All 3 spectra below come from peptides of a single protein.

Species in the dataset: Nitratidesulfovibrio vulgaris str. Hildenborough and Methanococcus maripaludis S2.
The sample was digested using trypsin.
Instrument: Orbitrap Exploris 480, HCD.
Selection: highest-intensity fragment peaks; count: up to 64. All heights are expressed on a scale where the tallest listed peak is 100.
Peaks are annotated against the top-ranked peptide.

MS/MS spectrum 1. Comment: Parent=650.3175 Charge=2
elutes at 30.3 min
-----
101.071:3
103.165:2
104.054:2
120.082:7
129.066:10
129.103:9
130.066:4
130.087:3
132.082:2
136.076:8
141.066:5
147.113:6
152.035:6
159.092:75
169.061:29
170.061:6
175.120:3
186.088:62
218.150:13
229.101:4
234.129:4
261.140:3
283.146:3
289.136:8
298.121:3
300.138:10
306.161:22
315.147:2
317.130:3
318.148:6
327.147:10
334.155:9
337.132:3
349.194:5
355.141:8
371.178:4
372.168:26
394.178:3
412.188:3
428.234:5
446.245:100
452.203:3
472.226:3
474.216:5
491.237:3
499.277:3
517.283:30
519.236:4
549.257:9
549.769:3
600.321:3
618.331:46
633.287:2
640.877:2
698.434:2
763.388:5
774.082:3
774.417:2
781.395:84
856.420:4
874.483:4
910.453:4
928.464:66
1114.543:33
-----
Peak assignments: 147.11 = y1 +K; 218.15 = y2 +A; 349.19 = y3 +M; 446.25 = y4 +P; 517.28 = y5 +A; 618.33 = y6 +T; 781.40 = y7 +Y; 928.46 = y8 +F; 1114.54 = y9 +W; 186.09 = b2 +GQ; 372.17 = b3 +W; 519.24 = b4 +F; 129.10 = y1-H2O; 130.09 = y1-NH3; 428.23 = y4-H2O; 600.32 = y6-H2O; 763.39 = y7-H2O; 910.45 = y8-H2O; 549.26 = y9-NH3²⁺; 169.06 = b2-NH3; 355.14 = b3-NH3; 229.10 = internal-PM; 300.14 = internal-APM; 306.16 = internal-WF-CO; 315.15 = internal-QW; 334.16 = internal-WF; 371.18 = internal-APMA; 394.18 = internal-FYT-H2O; 412.19 = internal-FYT; 101.07 = Q immonium; 104.05 = M immonium; 120.08 = F immonium; 136.08 = Y immonium; 159.09 = W immonium
Plausible peptides:
1) GQWFYTAPMAK (99%)

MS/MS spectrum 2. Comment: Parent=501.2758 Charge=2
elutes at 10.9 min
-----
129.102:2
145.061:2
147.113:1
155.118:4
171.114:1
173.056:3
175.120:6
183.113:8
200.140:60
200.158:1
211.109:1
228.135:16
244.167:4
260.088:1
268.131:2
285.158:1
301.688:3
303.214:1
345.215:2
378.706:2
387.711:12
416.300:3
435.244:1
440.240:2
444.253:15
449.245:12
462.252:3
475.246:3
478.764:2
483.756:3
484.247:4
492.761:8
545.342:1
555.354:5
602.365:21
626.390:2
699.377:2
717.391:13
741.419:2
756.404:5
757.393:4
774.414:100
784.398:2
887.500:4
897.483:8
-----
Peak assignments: 175.12 = y1 +R; 303.21 = y2 +K; 416.30 = y3 +L; 545.34 = y4 +E; 602.37 = y5 +G; 301.69 = y5²⁺; 717.39 = y6 +D; 774.41 = y7 +G; 387.71 = y7²⁺; 887.50 = y8 +L; 444.25 = y8²⁺; 228.14 = b2 +NL; 285.16 = b3 +G; 699.38 = y6-H2O; 756.40 = y7-H2O; 757.39 = y7-NH3; 378.71 = y7-H2O²⁺; 435.24 = y8-H2O²⁺; 211.11 = b2-NH3; 268.13 = b3-NH3; 200.14 = a2; 492.76 = parent-NH3²⁺; 145.06 = internal-GD-CO; 171.11 = internal-LG; 173.06 = internal-GD
Plausible peptides:
1) NLGDGELKR (99%)

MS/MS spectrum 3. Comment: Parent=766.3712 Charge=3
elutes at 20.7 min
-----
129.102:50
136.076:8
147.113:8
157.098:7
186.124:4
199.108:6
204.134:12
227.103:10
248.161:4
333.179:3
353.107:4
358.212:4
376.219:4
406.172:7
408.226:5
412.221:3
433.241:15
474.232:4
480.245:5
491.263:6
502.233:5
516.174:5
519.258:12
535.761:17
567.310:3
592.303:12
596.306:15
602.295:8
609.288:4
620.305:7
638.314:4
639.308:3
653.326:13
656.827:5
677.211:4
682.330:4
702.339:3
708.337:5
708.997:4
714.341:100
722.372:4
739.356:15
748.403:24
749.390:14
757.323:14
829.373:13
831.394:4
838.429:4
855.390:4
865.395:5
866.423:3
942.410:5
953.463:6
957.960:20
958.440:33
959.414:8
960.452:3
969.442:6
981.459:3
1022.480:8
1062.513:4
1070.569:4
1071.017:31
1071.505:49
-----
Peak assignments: 147.11 = y1 +K; 204.13 = y2 +G; 333.18 = y3 +E; 480.25 = y4 +F; 609.29 = y5 +E; 829.37 = y7 +GY; 1071.51 = y9 +IE; 865.40 = y15²⁺; 957.96 = y17²⁺ +GK; 1022.48 = y18²⁺ +E; 1071.02 = y19²⁺ +P; 714.34 = y19³⁺; 157.10 = b2 +GV; 186.12 = y2-H2O; 129.10 = a2; 412.22 = internal-PEGK; 136.08 = Y immonium
Plausible peptides:
1) GVPEGKENEASKIEGYEFEGK (99%)

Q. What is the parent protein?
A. Type-2 serine--tRNA ligase (serS, O30520, Methanococcus maripaludis).

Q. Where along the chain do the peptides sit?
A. GVPEGKENEASKIEGYEFEGK (36-56), NLGDGELKR (138-146), GQWFYTAPMAK (212-222).

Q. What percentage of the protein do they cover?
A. They cover 8% of the protein, 41 of its 514 residues.